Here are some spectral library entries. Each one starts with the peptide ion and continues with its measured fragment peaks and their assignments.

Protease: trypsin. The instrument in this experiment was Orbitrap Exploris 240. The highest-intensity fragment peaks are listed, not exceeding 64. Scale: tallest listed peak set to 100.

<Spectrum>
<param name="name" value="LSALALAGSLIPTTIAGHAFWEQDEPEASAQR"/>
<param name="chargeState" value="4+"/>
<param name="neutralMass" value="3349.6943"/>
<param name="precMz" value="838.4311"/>
<peaks>
  <p mass="159.09" relInt="18" label="Imm-W"/>
  <p mass="171.11" relInt="8" label="int PT-CO"/>
  <p mass="175.12" relInt="13" label="y1"/>
  <p mass="183.11" relInt="7" label="b2-H2O"/>
  <p mass="183.15" relInt="5"/>
  <p mass="199.11" relInt="13" label="int PT"/>
  <p mass="199.18" relInt="5"/>
  <p mass="201.12" relInt="14" label="b2"/>
  <p mass="203.08" relInt="24"/>
  <p mass="210.03" relInt="12"/>
  <p mass="227.10" relInt="8" label="int EP"/>
  <p mass="227.81" relInt="25"/>
  <p mass="227.83" relInt="7"/>
  <p mass="240.13" relInt="10"/>
  <p mass="245.08" relInt="7" label="int DE"/>
  <p mass="254.15" relInt="17" label="b3-H2O"/>
  <p mass="256.16" relInt="6" label="int ALA"/>
  <p mass="272.16" relInt="8" label="b3"/>
  <p mass="311.17" relInt="7"/>
  <p mass="325.19" relInt="10"/>
  <p mass="343.20" relInt="10" label="int SALA"/>
  <p mass="355.12" relInt="6"/>
  <p mass="370.69" relInt="5" label="y7-H2O(2+)"/>
  <p mass="379.69" relInt="53" label="y7(2+)"/>
  <p mass="414.27" relInt="7"/>
  <p mass="438.27" relInt="13" label="b5-H2O"/>
  <p mass="442.27" relInt="6"/>
  <p mass="456.28" relInt="18" label="b5"/>
  <p mass="461.25" relInt="13" label="y4"/>
  <p mass="524.34" relInt="6"/>
  <p mass="527.32" relInt="11"/>
  <p mass="532.28" relInt="30" label="y5"/>
  <p mass="547.32" relInt="7"/>
  <p mass="569.37" relInt="9" label="b6"/>
  <p mass="606.30" relInt="6"/>
  <p mass="661.33" relInt="24" label="y6"/>
  <p mass="662.34" relInt="13"/>
  <p mass="678.35" relInt="6"/>
  <p mass="733.39" relInt="7"/>
  <p mass="749.40" relInt="6"/>
  <p mass="758.38" relInt="100" label="y7"/>
  <p mass="766.45" relInt="19" label="b9-H2O"/>
  <p mass="784.46" relInt="9" label="b9"/>
  <p mass="879.53" relInt="15" label="b10-H2O"/>
  <p mass="880.44" relInt="6"/>
  <p mass="887.42" relInt="16" label="y8"/>
  <p mass="896.46" relInt="10"/>
  <p mass="897.55" relInt="6" label="b10"/>
  <p mass="947.50" relInt="13"/>
  <p mass="957.51" relInt="7"/>
  <p mass="1002.45" relInt="14" label="y9"/>
  <p mass="1044.53" relInt="7"/>
  <p mass="1048.55" relInt="8"/>
  <p mass="1082.54" relInt="7"/>
  <p mass="1130.51" relInt="6" label="y10"/>
  <p mass="1157.58" relInt="7"/>
  <p mass="1162.05" relInt="9"/>
  <p mass="1162.53" relInt="13" label="y21-NH3(2+)"/>
  <p mass="1171.05" relInt="39" label="y21(2+)"/>
  <p mass="1211.59" relInt="9"/>
  <p mass="1259.55" relInt="7" label="y11"/>
  <p mass="1446.63" relInt="6"/>
  <p mass="1454.67" relInt="12"/>
  <p mass="1583.73" relInt="11"/>
</peaks>
</Spectrum>
Chance of being right: 98%

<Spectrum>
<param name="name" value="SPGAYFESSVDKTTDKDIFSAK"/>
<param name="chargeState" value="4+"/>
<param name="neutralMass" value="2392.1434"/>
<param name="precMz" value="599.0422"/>
<peaks>
  <p mass="155.08" relInt="19" label="int PG"/>
  <p mass="157.10" relInt="100" label="a2"/>
  <p mass="159.11" relInt="12" label="int SV-CO"/>
  <p mass="185.09" relInt="41" label="b2"/>
  <p mass="187.11" relInt="12" label="int SV"/>
  <p mass="199.18" relInt="13"/>
  <p mass="201.12" relInt="16" label="y2-NH3"/>
  <p mass="203.08" relInt="27"/>
  <p mass="207.11" relInt="15"/>
  <p mass="218.15" relInt="17" label="y2"/>
  <p mass="224.10" relInt="15" label="b3-H2O"/>
  <p mass="226.12" relInt="40" label="int PGA"/>
  <p mass="227.81" relInt="16"/>
  <p mass="227.83" relInt="12"/>
  <p mass="229.12" relInt="13" label="int DI"/>
  <p mass="235.14" relInt="14"/>
  <p mass="242.11" relInt="35" label="b3"/>
  <p mass="244.13" relInt="25" label="int DK"/>
  <p mass="249.12" relInt="15" label="int FE-CO"/>
  <p mass="249.16" relInt="19"/>
  <p mass="277.12" relInt="22" label="int FE"/>
  <p mass="283.14" relInt="51" label="int YF-CO"/>
  <p mass="292.13" relInt="17" label="int GAY"/>
  <p mass="295.14" relInt="12" label="b4-H2O"/>
  <p mass="305.18" relInt="34" label="y3"/>
  <p mass="311.14" relInt="18" label="int YF"/>
  <p mass="313.15" relInt="29" label="b4"/>
  <p mass="361.19" relInt="12"/>
  <p mass="389.18" relInt="24" label="int PGAY"/>
  <p mass="452.25" relInt="48" label="y4"/>
  <p mass="476.21" relInt="27" label="b5"/>
  <p mass="508.26" relInt="12"/>
  <p mass="536.25" relInt="20" label="int PGAYF"/>
  <p mass="563.29" relInt="12" label="y10(2+)"/>
  <p mass="563.79" relInt="16" label="y10(2+)+i"/>
  <p mass="565.34" relInt="31" label="y5"/>
  <p mass="573.03" relInt="12"/>
  <p mass="577.29" relInt="30" label="y21(4+)"/>
  <p mass="577.54" relInt="17" label="y21(4+)+i"/>
  <p mass="605.27" relInt="16" label="b6-H2O"/>
  <p mass="623.28" relInt="27" label="b6"/>
  <p mass="627.34" relInt="24" label="y11(2+)"/>
  <p mass="680.36" relInt="42" label="y6"/>
  <p mass="684.86" relInt="49" label="y12(2+)"/>
  <p mass="689.34" relInt="13"/>
  <p mass="734.39" relInt="33" label="y13(2+)"/>
  <p mass="752.33" relInt="15" label="b7"/>
  <p mass="768.90" relInt="14" label="y14-H2O(2+)"/>
  <p mass="777.90" relInt="51" label="y14(2+)"/>
  <p mass="784.93" relInt="18"/>
  <p mass="805.38" relInt="21"/>
  <p mass="808.46" relInt="15" label="y7"/>
  <p mass="812.91" relInt="16" label="y15-NH3(2+)"/>
  <p mass="821.42" relInt="88" label="y15(2+)"/>
  <p mass="876.94" relInt="20" label="y16-H2O(2+)"/>
  <p mass="885.94" relInt="59" label="y16(2+)"/>
  <p mass="936.43" relInt="15"/>
  <p mass="948.56" relInt="20"/>
  <p mass="959.48" relInt="35" label="y17(2+)"/>
  <p mass="959.98" relInt="50" label="y17(2+)+i"/>
  <p mass="1024.54" relInt="18" label="y9"/>
  <p mass="1041.51" relInt="13"/>
  <p mass="1125.58" relInt="32" label="y10"/>
  <p mass="1368.71" relInt="12"/>
</peaks>
</Spectrum>
Chance of being right: 99%

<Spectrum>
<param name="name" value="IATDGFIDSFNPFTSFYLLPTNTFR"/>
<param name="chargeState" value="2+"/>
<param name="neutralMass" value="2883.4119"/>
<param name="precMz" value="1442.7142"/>
<peaks>
  <p mass="159.09" relInt="3"/>
  <p mass="175.12" relInt="12" label="y1"/>
  <p mass="185.13" relInt="3" label="b2"/>
  <p mass="197.13" relInt="4"/>
  <p mass="201.12" relInt="4"/>
  <p mass="203.09" relInt="10"/>
  <p mass="210.02" relInt="4"/>
  <p mass="227.81" relInt="9"/>
  <p mass="227.83" relInt="16"/>
  <p mass="230.11" relInt="3"/>
  <p mass="268.17" relInt="3" label="b3-H2O"/>
  <p mass="316.15" relInt="3" label="int IDS"/>
  <p mass="320.12" relInt="6" label="int DGF"/>
  <p mass="322.19" relInt="3" label="y2"/>
  <p mass="423.23" relInt="5" label="y3"/>
  <p mass="433.21" relInt="5" label="int DGFI"/>
  <p mass="474.20" relInt="4"/>
  <p mass="492.21" relInt="3"/>
  <p mass="534.26" relInt="3"/>
  <p mass="587.29" relInt="8" label="b6-H2O"/>
  <p mass="605.29" relInt="8" label="b6"/>
  <p mass="649.29" relInt="6"/>
  <p mass="696.48" relInt="9"/>
  <p mass="700.36" relInt="5" label="b7-H2O"/>
  <p mass="702.31" relInt="3"/>
  <p mass="718.36" relInt="3" label="y6-NH3"/>
  <p mass="735.38" relInt="100" label="y6"/>
  <p mass="743.34" relInt="3" label="int PFTSFY"/>
  <p mass="815.40" relInt="4" label="b8-H2O"/>
  <p mass="833.41" relInt="3" label="b8"/>
  <p mass="848.46" relInt="30" label="y7"/>
  <p mass="902.43" relInt="3" label="b9-H2O"/>
  <p mass="961.54" relInt="11" label="y8"/>
  <p mass="996.59" relInt="3"/>
  <p mass="1015.53" relInt="3"/>
  <p mass="1049.50" relInt="5" label="b10-H2O"/>
  <p mass="1124.61" relInt="13" label="y9"/>
  <p mass="1163.55" relInt="4" label="b11-H2O"/>
  <p mass="1164.56" relInt="4" label="b11-H2O+i"/>
  <p mass="1181.55" relInt="5" label="b11"/>
  <p mass="1271.68" relInt="8" label="y10"/>
  <p mass="1308.73" relInt="4"/>
  <p mass="1358.71" relInt="16" label="y11"/>
  <p mass="1390.68" relInt="4"/>
  <p mass="1402.38" relInt="4"/>
  <p mass="1402.70" relInt="6"/>
  <p mass="1403.03" relInt="3"/>
  <p mass="1407.71" relInt="4"/>
  <p mass="1459.77" relInt="8" label="y12"/>
  <p mass="1606.83" relInt="4" label="y13"/>
  <p mass="1607.84" relInt="5" label="y13+i"/>
  <p mass="1698.40" relInt="4"/>
  <p mass="1703.88" relInt="38" label="y14"/>
  <p mass="1805.42" relInt="3"/>
  <p mass="1806.45" relInt="3"/>
  <p mass="1817.93" relInt="17" label="y15"/>
  <p mass="1965.01" relInt="5" label="y16"/>
  <p mass="2052.04" relInt="5" label="y17"/>
  <p mass="2150.06" relInt="3" label="b19"/>
  <p mass="2167.07" relInt="8" label="y18"/>
  <p mass="2168.03" relInt="10"/>
  <p mass="2169.07" relInt="5"/>
  <p mass="2280.16" relInt="3" label="y19"/>
  <p mass="2336.37" relInt="3"/>
</peaks>
</Spectrum>
Chance of being right: 99%